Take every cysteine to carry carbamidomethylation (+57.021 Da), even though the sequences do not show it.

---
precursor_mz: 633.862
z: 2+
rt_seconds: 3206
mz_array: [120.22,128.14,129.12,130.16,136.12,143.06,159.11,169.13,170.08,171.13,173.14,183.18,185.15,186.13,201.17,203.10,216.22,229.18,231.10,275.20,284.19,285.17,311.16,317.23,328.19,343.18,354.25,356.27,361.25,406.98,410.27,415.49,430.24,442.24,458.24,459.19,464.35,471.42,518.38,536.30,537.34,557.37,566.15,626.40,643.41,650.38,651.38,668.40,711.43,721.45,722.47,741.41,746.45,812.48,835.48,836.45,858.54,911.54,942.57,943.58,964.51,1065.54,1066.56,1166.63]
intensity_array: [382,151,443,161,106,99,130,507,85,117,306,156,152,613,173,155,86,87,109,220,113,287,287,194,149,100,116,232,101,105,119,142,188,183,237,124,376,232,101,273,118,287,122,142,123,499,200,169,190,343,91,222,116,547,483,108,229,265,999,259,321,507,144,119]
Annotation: 343.18 is y3, 442.24 is y4, 557.37 is y5, 741.41 is y7, 812.48 is y8, 406.98 is y8^2+, 911.54 is y9, 171.13 is b2, 285.17 is b3, 356.27 is b4, 143.06 is a2, 328.19 is a4
Candidate peptides:
1) VANAVAALDVAPR - strong, 90%
Elemental formula: C55H95N17O17
Bond coverage: 8 of 12
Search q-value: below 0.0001

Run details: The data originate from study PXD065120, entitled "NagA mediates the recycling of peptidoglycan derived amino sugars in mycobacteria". The sample is from Mycolicibacterium smegmatis. Recorded for this sample: material: whole cells; medium: Middlebrook 7H9; time: mid-exponential phase (OD600 0.8); genotype: wild type. Digestion: trypsin. The instrument in this experiment was Orbitrap Fusion. MS2 resolution: low (0.5 m/z tolerance).